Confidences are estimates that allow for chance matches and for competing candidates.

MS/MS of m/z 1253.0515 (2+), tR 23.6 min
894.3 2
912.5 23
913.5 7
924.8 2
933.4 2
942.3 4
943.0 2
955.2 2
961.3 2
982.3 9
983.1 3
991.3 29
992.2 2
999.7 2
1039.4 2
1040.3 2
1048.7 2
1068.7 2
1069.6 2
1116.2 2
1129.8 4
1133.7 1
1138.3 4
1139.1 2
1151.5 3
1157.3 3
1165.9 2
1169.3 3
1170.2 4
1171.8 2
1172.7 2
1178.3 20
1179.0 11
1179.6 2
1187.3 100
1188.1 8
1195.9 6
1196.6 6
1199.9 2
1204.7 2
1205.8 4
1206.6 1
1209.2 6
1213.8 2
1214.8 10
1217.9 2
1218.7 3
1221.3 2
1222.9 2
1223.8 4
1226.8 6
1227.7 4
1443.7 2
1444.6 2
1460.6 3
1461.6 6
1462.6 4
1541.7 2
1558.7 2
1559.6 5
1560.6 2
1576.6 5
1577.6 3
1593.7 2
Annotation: 1187.3 = y10 | 1593.7 = y13 +RYS | 912.5 = b6 | 991.3 = b15^2 | 942.3 = y7-NH3 | 1576.6 = y13-NH3 | 1214.8 = b8-NH3 | 913.5 = b6 13C | 1577.6 = y13-NH3 13C
Sequence: [+304.2054]-SQGGYDRYSGGNYRDNYDN, probable, 90%
Calculated mass: 2504.0896 Da; Error: -0.4 ppm; Bonds covered: 3 of 18

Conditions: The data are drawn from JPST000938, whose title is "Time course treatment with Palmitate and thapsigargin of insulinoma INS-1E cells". Sampled organism(s): Rattus rattus. Protease used: trypsin. MS/MS on LTQ Orbitrap Velos, fragmentation by CID. Fragment masses are of low resolution, good to about 0.5 m/z.